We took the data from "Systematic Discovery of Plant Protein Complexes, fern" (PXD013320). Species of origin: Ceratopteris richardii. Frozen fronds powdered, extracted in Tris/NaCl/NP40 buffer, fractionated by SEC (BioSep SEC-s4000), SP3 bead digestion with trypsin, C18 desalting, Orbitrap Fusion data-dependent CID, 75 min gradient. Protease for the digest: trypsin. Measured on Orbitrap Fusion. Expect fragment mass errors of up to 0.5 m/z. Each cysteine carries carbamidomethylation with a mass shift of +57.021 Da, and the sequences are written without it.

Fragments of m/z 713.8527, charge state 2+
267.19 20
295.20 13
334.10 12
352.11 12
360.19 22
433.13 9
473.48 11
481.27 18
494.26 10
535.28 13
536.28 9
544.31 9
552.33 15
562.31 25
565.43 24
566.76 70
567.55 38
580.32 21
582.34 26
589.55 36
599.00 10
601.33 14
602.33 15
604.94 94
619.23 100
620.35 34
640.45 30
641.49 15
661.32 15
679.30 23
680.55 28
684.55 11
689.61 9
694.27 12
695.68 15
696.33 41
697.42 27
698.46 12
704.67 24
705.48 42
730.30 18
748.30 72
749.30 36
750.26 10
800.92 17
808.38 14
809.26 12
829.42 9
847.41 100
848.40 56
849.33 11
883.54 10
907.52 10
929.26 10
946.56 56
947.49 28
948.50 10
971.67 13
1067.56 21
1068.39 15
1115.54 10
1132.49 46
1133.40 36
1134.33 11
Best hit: FFGEVVEGSDGRK, 0.99
Mods: none
Chemical formula: C63H95N17O21
Bonds covered: 8 of 12
Protein match: Alpha-1,4 glucan phosphorylase (KP509_11G073600, A0A8T2TR40)
Protein's organism: Ceratopteris richardii
Peak labels:
ion	m/z
a2+	267.19
b2+	295.20
b3-H2O+	334.10
b3+	352.11
y3+	360.19
b4+	481.27
a5+	552.33
y5+ or b5-H2O+	562.31
y11++	566.76
b5+	580.32
y6+	619.23
y6+ isotope	620.35
y12++	640.45
b6-H2O+	661.32
b6+	679.30
prec-H2O++	704.67
y7-H2O+	730.30
y7+	748.30
y7+ isotope	749.30
b7+	808.38
y8-H2O+	829.42
y8+	847.41
y8+ isotope	848.40
y9+	946.56
y9+ isotope	947.49
b10+	1067.56
b10+ isotope	1068.39
y11+	1132.49
y11+ isotope	1133.40